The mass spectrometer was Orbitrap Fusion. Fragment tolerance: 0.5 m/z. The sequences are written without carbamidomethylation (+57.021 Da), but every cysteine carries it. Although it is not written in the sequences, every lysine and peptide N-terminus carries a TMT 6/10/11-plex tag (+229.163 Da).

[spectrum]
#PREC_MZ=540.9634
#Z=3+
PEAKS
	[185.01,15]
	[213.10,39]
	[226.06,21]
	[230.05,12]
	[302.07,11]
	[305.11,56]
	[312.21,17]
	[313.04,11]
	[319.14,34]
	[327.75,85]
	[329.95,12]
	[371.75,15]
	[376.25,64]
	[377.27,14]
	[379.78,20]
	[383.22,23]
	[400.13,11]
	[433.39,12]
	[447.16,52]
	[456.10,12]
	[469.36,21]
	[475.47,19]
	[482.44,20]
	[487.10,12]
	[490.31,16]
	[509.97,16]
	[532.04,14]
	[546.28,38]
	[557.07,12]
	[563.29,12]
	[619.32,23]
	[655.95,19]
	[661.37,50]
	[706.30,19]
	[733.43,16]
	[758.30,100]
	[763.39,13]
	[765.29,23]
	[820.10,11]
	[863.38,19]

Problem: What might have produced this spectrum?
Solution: GIGT(ph)PQPDVAK [firm, 99%]

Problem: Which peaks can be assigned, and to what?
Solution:
- 376.25: y1 +K
- 447.16: y2 +A
- 546.28: y3 +V
- 661.37: y4 +D
- 758.30: y5 +P
- 379.78: y5^2
- 400.13: b2 +GI
- 863.38: b6
- 319.14: b5-H3PO4^2
- 383.22: b6-H3PO4^2 or b2-NH3
- 377.27: y1 13C

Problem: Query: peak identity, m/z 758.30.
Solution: The peak at m/z 758.30 is the ion y5, which here means the last 5 residues (PDVAK), charge 1+.